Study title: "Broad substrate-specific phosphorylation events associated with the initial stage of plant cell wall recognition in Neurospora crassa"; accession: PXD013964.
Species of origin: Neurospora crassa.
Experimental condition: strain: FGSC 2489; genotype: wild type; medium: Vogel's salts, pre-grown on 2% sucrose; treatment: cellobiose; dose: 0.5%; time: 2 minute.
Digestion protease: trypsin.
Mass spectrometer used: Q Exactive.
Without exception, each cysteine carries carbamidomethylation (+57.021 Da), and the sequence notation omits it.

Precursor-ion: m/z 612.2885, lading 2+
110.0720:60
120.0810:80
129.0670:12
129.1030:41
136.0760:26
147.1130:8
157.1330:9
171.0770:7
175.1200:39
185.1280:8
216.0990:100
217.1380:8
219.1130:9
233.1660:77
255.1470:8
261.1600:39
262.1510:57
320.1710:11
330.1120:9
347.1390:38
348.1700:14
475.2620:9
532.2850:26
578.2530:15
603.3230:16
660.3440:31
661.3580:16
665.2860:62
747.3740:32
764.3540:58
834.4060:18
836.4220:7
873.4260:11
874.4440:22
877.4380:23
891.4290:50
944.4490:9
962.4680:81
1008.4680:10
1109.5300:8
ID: TNMLVSGGSDSR - high, 99%
Elemental formula: C47H82N16O20S
Precursor error: +1.0 ppm
Intensity explained: 35%
Taxon: Neurospora crassa
Observed mass: 1222.562 Da
Labelled peaks:
175.1200 → y1
216.0990 → b2
262.1510 → y2
330.1120 → b3-NH3
347.1390 → b3
578.2530 → y6
665.2860 → y7
764.3540 → y8
877.4380 → y9